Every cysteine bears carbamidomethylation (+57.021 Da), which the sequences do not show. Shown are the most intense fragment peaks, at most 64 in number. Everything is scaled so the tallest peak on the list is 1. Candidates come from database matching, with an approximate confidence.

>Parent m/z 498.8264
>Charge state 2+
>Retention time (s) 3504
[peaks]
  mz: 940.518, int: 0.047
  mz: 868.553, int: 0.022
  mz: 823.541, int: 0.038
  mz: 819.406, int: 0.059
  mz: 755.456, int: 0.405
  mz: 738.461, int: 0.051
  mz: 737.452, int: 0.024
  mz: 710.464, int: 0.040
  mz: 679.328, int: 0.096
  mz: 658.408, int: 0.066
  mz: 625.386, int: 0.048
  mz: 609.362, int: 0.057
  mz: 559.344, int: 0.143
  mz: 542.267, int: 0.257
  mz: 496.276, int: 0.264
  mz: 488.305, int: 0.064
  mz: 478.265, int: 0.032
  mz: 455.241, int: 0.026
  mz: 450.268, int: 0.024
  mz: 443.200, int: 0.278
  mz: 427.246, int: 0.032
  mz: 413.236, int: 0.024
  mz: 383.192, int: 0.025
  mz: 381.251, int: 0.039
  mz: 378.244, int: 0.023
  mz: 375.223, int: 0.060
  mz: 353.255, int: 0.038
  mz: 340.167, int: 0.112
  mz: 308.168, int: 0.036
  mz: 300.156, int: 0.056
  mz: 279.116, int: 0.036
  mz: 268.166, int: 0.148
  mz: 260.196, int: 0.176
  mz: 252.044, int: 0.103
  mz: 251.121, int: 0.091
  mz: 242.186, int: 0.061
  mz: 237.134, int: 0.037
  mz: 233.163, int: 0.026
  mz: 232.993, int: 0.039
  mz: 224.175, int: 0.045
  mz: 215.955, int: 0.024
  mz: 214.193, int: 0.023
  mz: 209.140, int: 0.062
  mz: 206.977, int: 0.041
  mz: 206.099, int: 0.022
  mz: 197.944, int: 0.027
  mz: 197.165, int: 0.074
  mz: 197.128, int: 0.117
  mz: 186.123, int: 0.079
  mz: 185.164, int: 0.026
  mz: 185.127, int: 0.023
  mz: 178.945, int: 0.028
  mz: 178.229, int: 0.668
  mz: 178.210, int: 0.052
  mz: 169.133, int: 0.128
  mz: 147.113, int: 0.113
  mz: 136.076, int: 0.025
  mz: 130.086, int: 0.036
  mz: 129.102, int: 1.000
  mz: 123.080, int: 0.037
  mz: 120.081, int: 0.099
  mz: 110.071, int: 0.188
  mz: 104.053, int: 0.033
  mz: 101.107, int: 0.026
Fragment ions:
y1	147.113
y2	260.196
y3	375.223
y4	488.305
y5	559.344
y6	658.408
y7	755.456
y7++	378.244
y8	868.553
b2	242.186
b7	737.452
y1-H2O	129.102
y1-NH3	130.086
b2-H2O	224.175
a1	101.107
a2	214.193
internal PVA	268.166
internal ALD	300.156
internal IPVA	381.251
internal ALDL	413.236
internal PVALD	496.276
internal PVALDL	609.362
Call: KIPVALDLK
Confidence in the match: high
Not ruled out: nothing close
Modifications: none
Molecular formula: C47H85N11O12
Calculated monoisotopic mass: 995.6379 Da
Matched intensity: 46%
Backbone bonds with an ion: 8 of 8

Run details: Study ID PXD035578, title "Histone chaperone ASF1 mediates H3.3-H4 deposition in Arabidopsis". Sample from Arabidopsis thaliana. Recorded for this sample: strain: Col-0; method: IP-MS, 140 min gradient, Orbitrap. Protease for the digest: trypsin. Fragmented using HCD.